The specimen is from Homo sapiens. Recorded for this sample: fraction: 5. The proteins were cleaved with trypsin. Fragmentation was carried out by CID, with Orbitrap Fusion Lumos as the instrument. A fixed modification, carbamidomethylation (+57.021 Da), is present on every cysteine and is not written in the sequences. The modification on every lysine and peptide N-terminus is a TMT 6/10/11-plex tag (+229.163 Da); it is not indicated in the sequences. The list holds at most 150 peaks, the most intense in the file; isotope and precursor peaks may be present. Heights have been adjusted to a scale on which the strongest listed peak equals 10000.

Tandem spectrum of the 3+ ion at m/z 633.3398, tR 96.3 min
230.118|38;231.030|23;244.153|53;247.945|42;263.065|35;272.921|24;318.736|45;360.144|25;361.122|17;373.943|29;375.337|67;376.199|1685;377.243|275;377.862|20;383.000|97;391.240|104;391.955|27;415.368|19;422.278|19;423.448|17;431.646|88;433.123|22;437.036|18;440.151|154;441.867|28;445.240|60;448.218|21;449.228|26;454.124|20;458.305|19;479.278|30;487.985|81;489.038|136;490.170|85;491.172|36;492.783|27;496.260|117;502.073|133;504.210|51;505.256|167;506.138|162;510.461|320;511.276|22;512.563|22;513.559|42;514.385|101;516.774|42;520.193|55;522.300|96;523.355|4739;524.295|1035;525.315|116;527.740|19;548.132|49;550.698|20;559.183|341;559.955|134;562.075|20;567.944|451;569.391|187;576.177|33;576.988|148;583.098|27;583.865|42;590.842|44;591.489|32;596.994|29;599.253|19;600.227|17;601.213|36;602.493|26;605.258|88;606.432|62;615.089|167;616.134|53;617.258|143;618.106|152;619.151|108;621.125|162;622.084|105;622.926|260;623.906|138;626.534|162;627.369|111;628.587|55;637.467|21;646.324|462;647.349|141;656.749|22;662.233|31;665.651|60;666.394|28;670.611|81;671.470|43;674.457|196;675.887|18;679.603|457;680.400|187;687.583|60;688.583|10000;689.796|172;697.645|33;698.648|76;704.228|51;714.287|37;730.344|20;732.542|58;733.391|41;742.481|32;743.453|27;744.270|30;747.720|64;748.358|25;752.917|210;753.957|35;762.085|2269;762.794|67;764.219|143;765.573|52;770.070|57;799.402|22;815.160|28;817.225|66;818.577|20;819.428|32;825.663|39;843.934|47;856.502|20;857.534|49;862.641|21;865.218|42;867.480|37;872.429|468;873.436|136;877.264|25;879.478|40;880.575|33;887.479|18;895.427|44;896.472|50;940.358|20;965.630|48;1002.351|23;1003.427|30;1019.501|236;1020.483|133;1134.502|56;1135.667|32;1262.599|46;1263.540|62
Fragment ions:
  523.36 y2
  646.32 b4
  872.43 b6
  1019.50 b7
  1134.50 b8
  1262.60 b9
  617.26 internal PEFDQ
  730.34 internal PEFDQL
  873.44 b6 iso1
Interpretation: NTNSPEFDQLFK
Posterior probability: 90%
PTMs: only the fixed ones | Molecular formula: C80[13C]8H134N18[15N]2O26 | Monoisotopic mass: 1896.9987 Da | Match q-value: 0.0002 | From protein: Coiled-coil and C2 domain-containing protein 1B (CC2D1B, Q5T0F9) | Location: 748-759 | Species: Homo sapiens | Neutral mass: 1896.998 Da